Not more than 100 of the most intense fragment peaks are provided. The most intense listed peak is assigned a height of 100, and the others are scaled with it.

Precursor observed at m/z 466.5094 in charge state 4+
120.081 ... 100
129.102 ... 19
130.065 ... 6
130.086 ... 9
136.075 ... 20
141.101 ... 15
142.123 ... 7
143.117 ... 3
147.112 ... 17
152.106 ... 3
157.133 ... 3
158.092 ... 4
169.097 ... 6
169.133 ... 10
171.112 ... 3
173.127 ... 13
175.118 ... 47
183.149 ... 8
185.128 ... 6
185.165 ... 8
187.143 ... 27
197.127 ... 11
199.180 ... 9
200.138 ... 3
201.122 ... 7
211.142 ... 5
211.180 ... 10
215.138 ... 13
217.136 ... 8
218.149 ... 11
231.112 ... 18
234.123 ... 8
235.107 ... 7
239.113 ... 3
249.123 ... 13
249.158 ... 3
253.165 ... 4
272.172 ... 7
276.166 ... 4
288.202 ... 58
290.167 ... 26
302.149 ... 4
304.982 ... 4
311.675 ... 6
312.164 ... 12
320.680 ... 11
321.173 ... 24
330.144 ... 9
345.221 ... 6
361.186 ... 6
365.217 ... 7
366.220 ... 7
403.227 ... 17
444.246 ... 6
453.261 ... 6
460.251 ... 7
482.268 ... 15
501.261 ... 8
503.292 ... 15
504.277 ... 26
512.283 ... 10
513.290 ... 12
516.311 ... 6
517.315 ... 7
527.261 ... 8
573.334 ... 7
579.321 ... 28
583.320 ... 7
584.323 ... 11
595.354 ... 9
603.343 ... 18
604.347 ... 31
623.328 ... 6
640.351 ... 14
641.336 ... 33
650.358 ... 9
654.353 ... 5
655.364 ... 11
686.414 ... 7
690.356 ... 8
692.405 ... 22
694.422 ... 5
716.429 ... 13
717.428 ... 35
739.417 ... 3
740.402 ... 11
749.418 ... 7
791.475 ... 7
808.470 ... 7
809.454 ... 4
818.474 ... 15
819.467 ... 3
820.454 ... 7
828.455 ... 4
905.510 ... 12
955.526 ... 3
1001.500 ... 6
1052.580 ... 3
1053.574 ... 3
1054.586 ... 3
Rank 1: APIRPDIVNFVHTN(+0.98)LR
ID confidence: firm
Formula: C84H135N25O23 | Explained intensity: 41% | Bond coverage: 10 of 15 | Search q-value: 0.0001 | Protein match: Large ribosomal subunit protein uL4 (Rpl4, Q9D8E6) | Residues: 30-45 | Protein's organism: Mus musculus | Order not shown by the fragments: A1-P2, I3-D6, I7-V8
Peaks accounted for:
  120.081 imm(F)
  141.101 a2
  158.092 y1-17
  169.097 b2
  175.118 y1
  288.202 y2
  312.164 y5-18^2
  321.173 y5^2
  361.186 int VNF
  403.227 y3
  444.246 y7^2
  460.251 int VNFV
  482.268 int IRPD
  501.261 y8^2
  504.277 y4
  579.321 int PIRPD
  603.343 b11-17^2
  623.328 y5-18
  641.336 y5
  650.358 b6
  692.405 int PIRPDI
  740.402 y6
  1001.500 y8

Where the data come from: Organism(s): Mus musculus. The sample: material: male germ cells; fraction: fraction 4. Enzyme: trypsin. Measured on Q Exactive HF (HCD).